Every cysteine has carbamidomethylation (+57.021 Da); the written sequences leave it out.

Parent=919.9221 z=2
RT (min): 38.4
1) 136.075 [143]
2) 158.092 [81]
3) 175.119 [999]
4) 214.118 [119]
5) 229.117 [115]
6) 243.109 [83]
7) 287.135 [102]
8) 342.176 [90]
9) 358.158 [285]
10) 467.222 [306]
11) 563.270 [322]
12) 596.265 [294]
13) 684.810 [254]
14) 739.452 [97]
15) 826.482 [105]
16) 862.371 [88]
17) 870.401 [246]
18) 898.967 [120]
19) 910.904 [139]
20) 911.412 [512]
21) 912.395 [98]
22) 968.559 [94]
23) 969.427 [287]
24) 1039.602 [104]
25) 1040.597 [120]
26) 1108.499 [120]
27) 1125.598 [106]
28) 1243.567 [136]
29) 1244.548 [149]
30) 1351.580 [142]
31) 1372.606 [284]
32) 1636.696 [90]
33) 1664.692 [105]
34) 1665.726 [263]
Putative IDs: {"VNQENERLMEEYER": "secure, 99%"}
Modifications: none; Theoretical neutral mass: 1837.8265 Da; Mass error: +1.7 ppm; Organism: Dreissena polymorpha; Residues whose order the peaks leave open: V1-N2, N5-E6, L8-E10, Y12-E13
Fragment ions: immonium Y = 136.075, y1-NH3 = 158.092, y1 = 175.119, b2 = 214.118, internal NQ = 243.109, y2-NH3 = 287.135, b3 = 342.176, y3 = 467.222, y8++ = 563.270, y4 = 596.265, y10++ = 684.810, b7 = 870.401, precursor-H2O++ = 910.904, precursor-NH3++ = 911.412, y7 = 969.427, y8-NH3 = 1108.499, b10 = 1243.567, y10-NH3 = 1351.580, b11 = 1372.606

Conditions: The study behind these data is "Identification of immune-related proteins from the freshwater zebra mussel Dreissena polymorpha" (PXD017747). The biological material was derived from Dreissena polymorpha. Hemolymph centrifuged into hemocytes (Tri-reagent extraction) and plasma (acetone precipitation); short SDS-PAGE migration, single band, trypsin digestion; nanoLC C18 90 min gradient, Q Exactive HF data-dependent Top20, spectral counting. Proteolytic enzyme: trypsin. The instrument used was Q Exactive HF.